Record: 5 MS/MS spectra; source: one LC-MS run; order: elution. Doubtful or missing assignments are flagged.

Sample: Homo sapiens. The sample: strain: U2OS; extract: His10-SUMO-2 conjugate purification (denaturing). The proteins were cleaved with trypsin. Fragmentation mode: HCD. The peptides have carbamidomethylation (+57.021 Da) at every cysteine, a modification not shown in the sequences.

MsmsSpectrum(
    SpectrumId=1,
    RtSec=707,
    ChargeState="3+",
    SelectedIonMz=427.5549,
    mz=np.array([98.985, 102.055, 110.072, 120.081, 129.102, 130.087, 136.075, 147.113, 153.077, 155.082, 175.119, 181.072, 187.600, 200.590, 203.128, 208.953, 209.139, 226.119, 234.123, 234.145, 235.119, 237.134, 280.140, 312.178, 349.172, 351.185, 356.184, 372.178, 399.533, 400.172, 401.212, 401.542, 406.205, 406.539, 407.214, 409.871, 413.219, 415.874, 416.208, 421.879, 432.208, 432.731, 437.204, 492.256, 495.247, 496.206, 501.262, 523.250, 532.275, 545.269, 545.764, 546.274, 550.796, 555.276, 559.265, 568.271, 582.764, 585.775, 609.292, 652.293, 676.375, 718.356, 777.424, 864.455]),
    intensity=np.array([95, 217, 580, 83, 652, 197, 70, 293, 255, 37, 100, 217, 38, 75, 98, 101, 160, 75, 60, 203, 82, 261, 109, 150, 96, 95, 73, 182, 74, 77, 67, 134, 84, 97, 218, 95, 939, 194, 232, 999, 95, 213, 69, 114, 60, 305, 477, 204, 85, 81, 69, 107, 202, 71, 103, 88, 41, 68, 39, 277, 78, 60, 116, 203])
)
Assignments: 147.113 y1 +K, 676.375 y5, 777.424 y6 +T, 864.455 y7 +S, 432.731 y7 2+, 501.262 y8 2+ +H, 550.796 y9 2+ +V, 181.072 b1 +[Carbamyl]-H, 280.140 b2 +V, 129.102 y1-H2O, 130.087 y1-NH3, 492.256 y8-H2O 2+, 437.204 b7-NH3 2+, 559.265 b9-NH3 2+, 153.077 a1, 421.879 precursor-NH3 3+, 102.055 Imm-E, 110.072 Imm-H, 120.081 Imm-F
ID: [Carbamyl]-HVHSTERPFK
Certainty: 0.99

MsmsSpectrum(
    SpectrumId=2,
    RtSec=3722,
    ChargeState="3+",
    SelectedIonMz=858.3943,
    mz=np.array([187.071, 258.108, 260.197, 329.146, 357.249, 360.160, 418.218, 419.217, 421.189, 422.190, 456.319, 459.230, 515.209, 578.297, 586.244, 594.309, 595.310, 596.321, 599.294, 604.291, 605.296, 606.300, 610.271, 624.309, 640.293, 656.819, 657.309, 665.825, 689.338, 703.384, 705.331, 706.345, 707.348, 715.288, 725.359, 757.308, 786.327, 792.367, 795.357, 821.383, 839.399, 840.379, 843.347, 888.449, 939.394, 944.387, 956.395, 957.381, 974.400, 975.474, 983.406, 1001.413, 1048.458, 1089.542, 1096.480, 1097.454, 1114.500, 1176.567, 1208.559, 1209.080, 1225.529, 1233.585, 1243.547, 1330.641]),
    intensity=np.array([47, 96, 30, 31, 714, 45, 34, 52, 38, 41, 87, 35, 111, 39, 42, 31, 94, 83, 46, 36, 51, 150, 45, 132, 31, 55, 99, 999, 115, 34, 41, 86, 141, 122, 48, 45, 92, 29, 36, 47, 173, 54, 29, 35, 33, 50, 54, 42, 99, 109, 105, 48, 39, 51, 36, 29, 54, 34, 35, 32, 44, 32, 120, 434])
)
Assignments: 260.197 y2 +LK, 357.249 y3 +P, 456.319 y4 +V, 703.384 y6 +CS, 888.449 y8 +GQ, 1089.542 y10 +NS, 1176.567 y11 +S, 1233.585 y12 +G, 1330.641 y13 +P, 665.825 y13 2+, 187.071 b2 +DA, 258.108 b3 +A, 515.209 b5 +QE, 586.244 b6 +A, 715.288 b7 +E, 786.327 b8 +A, 843.347 b9 +G, 944.387 b10 +T, 1001.413 b11 +G, 1114.500 b12 +L, 1243.547 b13 +E, 656.819 y13-H2O 2+, 657.309 y13-NH3 2+, 983.406 b11-H2O, 1096.480 b12-H2O, 1225.529 b13-H2O, 329.146 internal-AQE
ID: DAAQEAEAGTGLEPGSNSGQCSVPLK
Certainty: 0.99

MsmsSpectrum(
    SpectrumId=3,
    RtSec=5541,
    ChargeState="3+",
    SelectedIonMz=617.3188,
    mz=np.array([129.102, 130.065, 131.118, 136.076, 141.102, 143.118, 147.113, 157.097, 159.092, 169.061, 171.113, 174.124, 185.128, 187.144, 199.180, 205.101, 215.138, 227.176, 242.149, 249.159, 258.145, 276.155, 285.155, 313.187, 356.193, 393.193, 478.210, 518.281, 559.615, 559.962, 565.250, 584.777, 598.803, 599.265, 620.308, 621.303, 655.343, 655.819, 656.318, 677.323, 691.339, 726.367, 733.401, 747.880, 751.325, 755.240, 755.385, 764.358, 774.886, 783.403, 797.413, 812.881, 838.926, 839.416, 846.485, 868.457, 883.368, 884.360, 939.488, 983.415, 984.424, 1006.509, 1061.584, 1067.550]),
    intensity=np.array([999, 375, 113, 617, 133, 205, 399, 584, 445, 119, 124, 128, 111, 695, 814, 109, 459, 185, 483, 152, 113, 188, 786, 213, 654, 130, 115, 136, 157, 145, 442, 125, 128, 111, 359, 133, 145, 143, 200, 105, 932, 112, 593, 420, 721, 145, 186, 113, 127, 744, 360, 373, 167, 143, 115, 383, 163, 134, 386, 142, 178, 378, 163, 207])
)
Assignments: 147.113 y1 +K, 276.155 y2 +E, 518.281 y4 +EL, 655.343 y5 +H, 797.413 y7 +AA, 868.457 y8 +A, 939.488 y9 +A, 1067.550 y10 +Q, 598.803 y11 2+ +E, 655.819 y12 2+ +N, 691.339 y13 2+ +A, 747.880 y14 2+ +L, 157.097 b1 +[Carbamyl]-L, 285.155 b2 +Q, 356.193 b3 +A, 783.403 b7, 258.145 y2-H2O, 774.886 y15-NH3 2+, 129.102 a1, 185.128 internal-AL, 313.187 internal-QAL, 656.318 y12 2+ isotope
ID: [Carbamyl]-LQALANEQAAAAHELEK
Certainty: 0.99

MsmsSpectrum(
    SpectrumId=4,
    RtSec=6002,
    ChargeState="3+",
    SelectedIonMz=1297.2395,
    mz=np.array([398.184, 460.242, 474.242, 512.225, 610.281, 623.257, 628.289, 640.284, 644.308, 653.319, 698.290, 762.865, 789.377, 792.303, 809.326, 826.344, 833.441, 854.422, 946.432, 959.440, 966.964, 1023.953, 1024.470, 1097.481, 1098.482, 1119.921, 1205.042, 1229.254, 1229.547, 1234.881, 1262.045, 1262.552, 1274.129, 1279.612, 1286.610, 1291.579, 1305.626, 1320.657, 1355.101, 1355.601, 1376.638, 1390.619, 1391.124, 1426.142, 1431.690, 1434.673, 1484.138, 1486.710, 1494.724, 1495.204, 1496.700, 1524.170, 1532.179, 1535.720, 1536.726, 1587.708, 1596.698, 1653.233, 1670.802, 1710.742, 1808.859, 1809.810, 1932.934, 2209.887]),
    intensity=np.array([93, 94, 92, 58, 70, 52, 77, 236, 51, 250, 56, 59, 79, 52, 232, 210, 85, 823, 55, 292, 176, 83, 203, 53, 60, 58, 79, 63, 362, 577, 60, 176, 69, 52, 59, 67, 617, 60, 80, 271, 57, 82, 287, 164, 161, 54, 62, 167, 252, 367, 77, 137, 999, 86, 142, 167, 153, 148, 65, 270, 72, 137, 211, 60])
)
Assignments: 474.242 y5, 854.422 y8 +PPW, 1376.638 y12, 959.440 y17 2+, 1023.953 y18 2+ +E, 1097.481 y19 2+ +F, 1205.042 y21 2+ +SQ, 1262.045 y22 2+ +N, 1355.101 y23 2+ +W, 1390.619 y24 2+ +A, 1426.142 y25 2+ +A, 1532.179 y27 2+ +PD, 1653.233 y29 2+ +NQ, 1234.881 y32 3+ +PWN, 698.290 b6, 826.344 b7 +Q, 1587.708 y28-NH3 2+, 809.326 b7-NH3, 398.184 internal-PWN, 512.225 internal-PWNN, 640.284 internal-PWNNQ, 1262.552 y22 2+ isotope, 1355.601 y23 2+ isotope, 1391.124 y24 2+ isotope
ID: DAPWNNQPDAAWNSQFEGPWNSQHEQPPWGGGQR picked at isotope +1
Certainty: 0.90

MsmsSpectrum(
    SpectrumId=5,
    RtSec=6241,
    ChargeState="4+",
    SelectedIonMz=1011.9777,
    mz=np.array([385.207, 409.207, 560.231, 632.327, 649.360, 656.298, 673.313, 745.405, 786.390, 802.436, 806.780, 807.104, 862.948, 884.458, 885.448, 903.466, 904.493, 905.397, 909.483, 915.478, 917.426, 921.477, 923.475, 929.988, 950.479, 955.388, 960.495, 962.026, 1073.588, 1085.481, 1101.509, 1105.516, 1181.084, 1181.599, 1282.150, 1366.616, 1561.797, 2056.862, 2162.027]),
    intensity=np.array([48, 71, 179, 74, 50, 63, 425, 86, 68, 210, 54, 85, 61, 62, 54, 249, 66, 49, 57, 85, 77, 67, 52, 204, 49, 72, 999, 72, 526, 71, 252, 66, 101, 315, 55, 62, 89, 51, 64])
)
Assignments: 632.327 y5, 745.405 y6 +I, 802.436 y7 +G, 903.466 y8 +T, 960.495 y9 +G, 1073.588 y10 +I, 1561.797 y16, 929.988 y19 2+ +PTV, 560.231 b5, 673.313 b6 +I, 1101.509 b10, 921.477 y19-NH3 2+, 656.298 b6-NH3, 385.207 internal-PTVS
ID: TNESQISNNINMQSYSVEM[Oxidation]PTVSSSGGIIGTGIDELQK
Certainty: 0.50
Also possible: TNESQISNNINM[Oxidation]QSYSVEMPTVSSSGGIIGTGIDELQK (0.40)
The doubt is over which residue is modified.